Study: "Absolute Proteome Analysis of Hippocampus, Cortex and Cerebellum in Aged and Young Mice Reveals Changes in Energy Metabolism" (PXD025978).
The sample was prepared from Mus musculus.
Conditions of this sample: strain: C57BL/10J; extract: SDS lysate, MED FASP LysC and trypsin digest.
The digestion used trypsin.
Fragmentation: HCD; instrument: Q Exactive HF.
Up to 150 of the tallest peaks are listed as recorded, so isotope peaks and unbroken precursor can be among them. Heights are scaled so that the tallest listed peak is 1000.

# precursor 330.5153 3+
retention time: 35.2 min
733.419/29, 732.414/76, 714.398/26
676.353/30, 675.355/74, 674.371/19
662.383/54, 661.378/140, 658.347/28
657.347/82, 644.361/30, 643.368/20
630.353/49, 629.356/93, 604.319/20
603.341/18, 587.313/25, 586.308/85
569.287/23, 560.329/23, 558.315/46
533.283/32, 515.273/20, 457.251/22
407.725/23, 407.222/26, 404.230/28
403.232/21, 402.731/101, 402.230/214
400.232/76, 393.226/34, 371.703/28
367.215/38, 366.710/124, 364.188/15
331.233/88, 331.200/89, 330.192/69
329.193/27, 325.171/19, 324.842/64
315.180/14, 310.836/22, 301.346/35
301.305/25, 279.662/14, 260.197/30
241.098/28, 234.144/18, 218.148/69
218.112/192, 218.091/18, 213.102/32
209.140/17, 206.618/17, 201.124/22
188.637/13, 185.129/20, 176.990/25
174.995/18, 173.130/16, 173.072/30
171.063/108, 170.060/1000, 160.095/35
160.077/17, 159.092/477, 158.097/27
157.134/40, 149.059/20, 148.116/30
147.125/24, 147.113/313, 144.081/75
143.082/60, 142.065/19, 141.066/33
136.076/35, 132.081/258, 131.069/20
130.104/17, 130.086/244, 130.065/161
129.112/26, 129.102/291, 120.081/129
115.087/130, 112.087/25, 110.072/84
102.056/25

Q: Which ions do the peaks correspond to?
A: 147.11 -> y(1), 218.15 -> y(2), 404.23 -> y(3), 560.33 -> y(4), 661.38 -> y(5), 732.41 -> y(6), 366.71 -> y(6)^2, 402.23 -> y(7)^2, 586.31 -> b(5), 129.10 -> y(1)-H2O, 130.09 -> y(1)-NH3, 201.12 -> y(2)-NH3, 643.37 -> y(5)-H2O, 714.40 -> y(6)-H2O, 393.23 -> y(7)-H2O^2, 569.29 -> b(5)-NH3, 558.32 -> a(5), 324.84 -> parent-NH3^3, 329.19 -> ATR internal, 400.23 -> AATR internal, 515.27 -> ATRW internal, 112.09 -> immonium R-NH3, 129.11 -> immonium R, 159.09 -> immonium W, 148.12 -> y(1) M+1, 160.10 -> immonium W M+1, 367.22 -> y(6)^2 M+1, 402.73 -> y(7)^2 M+1, 403.23 -> y(7)^2 M+2, 587.31 -> b(5) M+1, 662.38 -> y(5) M+1, 733.42 -> y(6) M+1

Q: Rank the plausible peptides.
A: WAATRWAK
P(correct): 0.99
Alternative assignments: none

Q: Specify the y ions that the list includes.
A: y1, y2, y3, y4, y5, y6 and y7.

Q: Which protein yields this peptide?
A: Large ribosomal subunit protein eL14 (Rpl14, Q9CR57), residues 86 to 93 (shared; other genes: 1).